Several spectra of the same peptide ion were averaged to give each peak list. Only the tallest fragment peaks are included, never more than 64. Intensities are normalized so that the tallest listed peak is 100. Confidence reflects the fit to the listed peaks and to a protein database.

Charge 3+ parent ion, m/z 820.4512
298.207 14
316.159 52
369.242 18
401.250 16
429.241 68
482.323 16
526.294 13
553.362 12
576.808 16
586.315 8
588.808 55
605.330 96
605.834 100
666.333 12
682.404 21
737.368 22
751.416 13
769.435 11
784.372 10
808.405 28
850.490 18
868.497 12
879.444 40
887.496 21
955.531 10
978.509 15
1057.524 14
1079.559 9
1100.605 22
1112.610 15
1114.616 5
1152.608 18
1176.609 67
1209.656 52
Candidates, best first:
- LALALAESVSQSIPTVAAANELYK (confidence 99%)
Modified residues: none | Elemental formula: C110H183N27O36 | Theoretical neutral mass: 2458.3319 Da | Cleavages seen: 15 of 23 | Residues whose order the peaks leave open: L1-L3, Q11-I13, N20-K24
Fragment assignments: 1176.609 is y11, 588.808 is y11++, 879.444 is y8, 808.405 is y7, 737.368 is y6, 682.404 is b7, 1152.608 is b12-H2O, 369.242 is b4, 850.490 is b9-H2O, 482.323 is b5, 978.509 is y9, 298.207 is b3, 751.416 is b8-H2O, 553.362 is b6, 666.333 is y5, 868.497 is b9, 769.435 is b8, 955.531 is b10, 1079.559 is y10

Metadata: Sample source (organism): Zea mays. Fragmentation was carried out by CID.